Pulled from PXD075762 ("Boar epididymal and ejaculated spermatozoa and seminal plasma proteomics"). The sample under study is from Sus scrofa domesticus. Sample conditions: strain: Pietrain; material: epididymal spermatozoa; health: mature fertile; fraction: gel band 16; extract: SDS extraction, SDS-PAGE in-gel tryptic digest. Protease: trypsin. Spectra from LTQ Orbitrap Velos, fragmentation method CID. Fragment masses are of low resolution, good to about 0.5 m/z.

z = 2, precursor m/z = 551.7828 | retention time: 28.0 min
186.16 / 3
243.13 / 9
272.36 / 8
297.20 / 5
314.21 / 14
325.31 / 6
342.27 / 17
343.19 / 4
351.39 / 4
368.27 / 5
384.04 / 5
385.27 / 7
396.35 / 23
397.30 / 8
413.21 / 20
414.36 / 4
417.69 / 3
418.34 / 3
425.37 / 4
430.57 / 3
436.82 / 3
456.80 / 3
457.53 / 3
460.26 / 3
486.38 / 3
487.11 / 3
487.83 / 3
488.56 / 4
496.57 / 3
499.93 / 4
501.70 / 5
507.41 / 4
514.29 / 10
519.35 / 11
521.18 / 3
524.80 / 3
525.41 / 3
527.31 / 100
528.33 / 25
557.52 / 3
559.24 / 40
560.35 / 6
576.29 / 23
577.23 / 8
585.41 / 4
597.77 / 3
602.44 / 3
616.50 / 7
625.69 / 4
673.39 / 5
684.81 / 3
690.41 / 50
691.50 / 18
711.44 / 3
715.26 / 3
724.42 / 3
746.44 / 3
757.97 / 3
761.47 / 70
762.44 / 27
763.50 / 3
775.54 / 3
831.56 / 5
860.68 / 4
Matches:
  AGNVAYPSAPR, 0.99
Elemental formula: C48H75N15O15
Calculated monoisotopic mass: 1101.5567 Da
Precursor mass error: -5.1 ppm
Bond coverage: 5 of 10
Neutral mass: 1101.551 Da
Order not fixed by the main ion series: A1-N3, P7-A9, P10-R11
Peak labels: y2 272.36, y5 527.31, y6 690.41, y7 761.47, b3 243.13, b4 342.27, b5 413.21, b6 576.29, b9 831.56, b6-NH3 559.24, a4 314.21, a5 385.27, b5 M+1 414.36, y5 M+1 528.33, b6-NH3 M+1 560.35, b6 M+1 577.23, y6 M+1 691.50, y7 M+1 762.44